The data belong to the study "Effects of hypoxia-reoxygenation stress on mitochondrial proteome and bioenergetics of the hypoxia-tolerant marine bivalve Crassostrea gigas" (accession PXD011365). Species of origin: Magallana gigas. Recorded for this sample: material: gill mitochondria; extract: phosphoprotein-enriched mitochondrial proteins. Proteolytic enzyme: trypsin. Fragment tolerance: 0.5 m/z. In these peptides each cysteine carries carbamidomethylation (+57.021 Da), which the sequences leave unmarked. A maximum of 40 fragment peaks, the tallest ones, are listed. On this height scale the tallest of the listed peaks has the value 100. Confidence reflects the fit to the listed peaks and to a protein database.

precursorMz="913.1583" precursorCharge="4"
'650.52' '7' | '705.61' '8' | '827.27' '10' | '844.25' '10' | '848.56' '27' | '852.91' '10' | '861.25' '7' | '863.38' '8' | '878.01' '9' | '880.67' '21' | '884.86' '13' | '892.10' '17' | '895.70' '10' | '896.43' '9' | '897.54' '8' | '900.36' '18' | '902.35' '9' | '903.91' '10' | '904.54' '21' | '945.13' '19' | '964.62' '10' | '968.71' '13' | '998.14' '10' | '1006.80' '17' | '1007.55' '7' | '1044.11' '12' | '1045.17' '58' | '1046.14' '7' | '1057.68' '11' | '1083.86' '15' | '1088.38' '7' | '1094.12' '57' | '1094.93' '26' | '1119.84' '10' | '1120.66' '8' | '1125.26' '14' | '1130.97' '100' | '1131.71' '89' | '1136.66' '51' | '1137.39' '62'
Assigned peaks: y11++ at 650.52; y15++ at 900.36; y17++ +WE at 1057.68; y17+++ at 705.61; y26+++ at 1045.17; y27+++ +F at 1094.12; y28+++ +Q at 1136.66; b7 at 861.25; y8 or y16++ at 964.62
Sequence: IQQFDDNDSDEDIWEEKEITFSPNAQQHNR selected as M+1 - 0.40; else another sequence or form - 0.60
Precursor neutral mass: 3648.604 Da (M+1 peak)